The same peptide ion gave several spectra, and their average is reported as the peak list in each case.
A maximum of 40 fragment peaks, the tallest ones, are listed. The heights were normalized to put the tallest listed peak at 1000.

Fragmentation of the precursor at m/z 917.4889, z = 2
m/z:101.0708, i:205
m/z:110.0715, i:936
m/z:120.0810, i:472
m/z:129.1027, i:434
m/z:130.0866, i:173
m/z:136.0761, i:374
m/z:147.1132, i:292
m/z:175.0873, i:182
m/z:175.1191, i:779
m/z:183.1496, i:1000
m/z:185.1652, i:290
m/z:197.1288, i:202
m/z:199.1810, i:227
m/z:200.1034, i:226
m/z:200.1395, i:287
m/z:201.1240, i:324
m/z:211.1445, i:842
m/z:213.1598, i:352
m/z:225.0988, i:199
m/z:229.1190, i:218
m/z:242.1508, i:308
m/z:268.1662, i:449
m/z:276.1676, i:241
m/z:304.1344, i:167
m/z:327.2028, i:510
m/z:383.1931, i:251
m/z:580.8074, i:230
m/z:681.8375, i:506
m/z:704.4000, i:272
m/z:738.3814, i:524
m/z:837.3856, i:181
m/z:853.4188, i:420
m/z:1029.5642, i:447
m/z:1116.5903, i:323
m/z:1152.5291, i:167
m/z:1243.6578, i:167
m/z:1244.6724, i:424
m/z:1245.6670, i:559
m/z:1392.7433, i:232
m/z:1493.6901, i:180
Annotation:
imm. Q 101.0708
imm. H 110.0715
a2+ 183.1496
b2+ 211.1445
y2-NH3+ 229.1190
int PLG 268.1662
int PLGN(deam) 383.1931
b11++ 580.8074
b14++ 738.3814
y14-NH3+ 1493.6901
Match: LPLGN(deam)ATQVQHLSDLLN (60%)

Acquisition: The material is from Escherichia coli. Fragmentation = HCD.